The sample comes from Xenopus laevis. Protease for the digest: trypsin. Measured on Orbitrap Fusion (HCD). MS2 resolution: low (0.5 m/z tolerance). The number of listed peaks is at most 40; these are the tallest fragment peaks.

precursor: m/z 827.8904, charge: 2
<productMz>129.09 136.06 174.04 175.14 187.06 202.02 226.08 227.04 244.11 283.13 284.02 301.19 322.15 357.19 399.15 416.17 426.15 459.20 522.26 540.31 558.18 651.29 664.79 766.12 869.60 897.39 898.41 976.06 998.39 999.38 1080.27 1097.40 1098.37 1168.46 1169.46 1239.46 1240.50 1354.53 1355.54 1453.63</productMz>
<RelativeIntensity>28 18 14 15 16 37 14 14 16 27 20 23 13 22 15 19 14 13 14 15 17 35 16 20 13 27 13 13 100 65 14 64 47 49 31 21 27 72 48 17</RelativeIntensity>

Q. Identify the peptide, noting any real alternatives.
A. NSVDAAVTMDETVFR (0.99)

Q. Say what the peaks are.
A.
174.04,a2
175.14,y1
202.02,b2
283.13,b3-H2O
301.19,b3
322.15,y2
399.15,b4-NH3
416.17,b4
459.20,a5
522.26,y4
540.31,y9-H2O^2+ or b6-H2O
558.18,b6
651.29,y5
897.39,y7
898.41,y7 isotope
998.39,y8
999.38,y8 isotope
1097.40,y9
1098.37,y9 isotope
1168.46,y10
1169.46,y10 isotope
1239.46,y11
1354.53,y12
1355.54,y12 isotope
1453.63,y13

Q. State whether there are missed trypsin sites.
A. Zero.

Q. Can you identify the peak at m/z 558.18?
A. The m/z 558.18 peak is b6, meaning the first 6 residues (NSVDAA), charge 1+.